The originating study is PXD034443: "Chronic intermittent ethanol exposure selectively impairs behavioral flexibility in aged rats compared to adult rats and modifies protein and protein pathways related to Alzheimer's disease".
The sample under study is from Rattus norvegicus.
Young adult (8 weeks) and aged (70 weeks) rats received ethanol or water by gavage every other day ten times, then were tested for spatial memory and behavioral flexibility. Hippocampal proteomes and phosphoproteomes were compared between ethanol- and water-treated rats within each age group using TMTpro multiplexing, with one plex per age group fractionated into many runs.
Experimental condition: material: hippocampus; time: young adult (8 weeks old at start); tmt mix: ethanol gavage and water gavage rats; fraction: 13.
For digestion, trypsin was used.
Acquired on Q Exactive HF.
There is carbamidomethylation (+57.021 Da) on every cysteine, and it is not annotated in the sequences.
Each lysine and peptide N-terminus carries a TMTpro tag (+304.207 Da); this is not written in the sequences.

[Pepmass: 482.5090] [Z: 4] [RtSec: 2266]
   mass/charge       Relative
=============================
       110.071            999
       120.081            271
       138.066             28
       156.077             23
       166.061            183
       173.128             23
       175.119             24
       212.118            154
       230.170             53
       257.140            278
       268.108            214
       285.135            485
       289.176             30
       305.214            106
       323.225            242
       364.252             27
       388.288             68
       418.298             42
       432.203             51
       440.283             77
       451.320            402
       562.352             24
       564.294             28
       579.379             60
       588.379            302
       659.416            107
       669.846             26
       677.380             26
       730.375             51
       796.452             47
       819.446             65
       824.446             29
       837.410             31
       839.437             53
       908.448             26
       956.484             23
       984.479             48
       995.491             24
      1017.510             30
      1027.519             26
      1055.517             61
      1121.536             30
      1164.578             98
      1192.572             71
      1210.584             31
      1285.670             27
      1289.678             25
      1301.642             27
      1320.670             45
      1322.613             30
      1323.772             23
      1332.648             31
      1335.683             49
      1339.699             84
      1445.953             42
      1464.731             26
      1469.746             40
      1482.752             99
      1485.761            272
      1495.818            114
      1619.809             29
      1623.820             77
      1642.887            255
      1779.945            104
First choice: FHFGDSLCAHK (high)
Monoisotopic mass: 1926.0067 Da
Precursor error: +0.1 ppm
Share of listed intensity explained: 36%
Cleavages seen: 6 of 10
From protein: Mitochondrial-processing peptidase subunit beta (Pmpcb, Q03346)
Position in protein: 258-268
Taxon: Rattus norvegicus
Fragment annotation:
- y1, 451.320
- y2, 588.379
- y3, 659.416
- y4, 819.446
- y9++, 669.846
- b6, 995.491
- y9-H2O, 1320.670
- Imm-H, 110.071
- Imm-F, 120.081
- cleaved tag, 305.214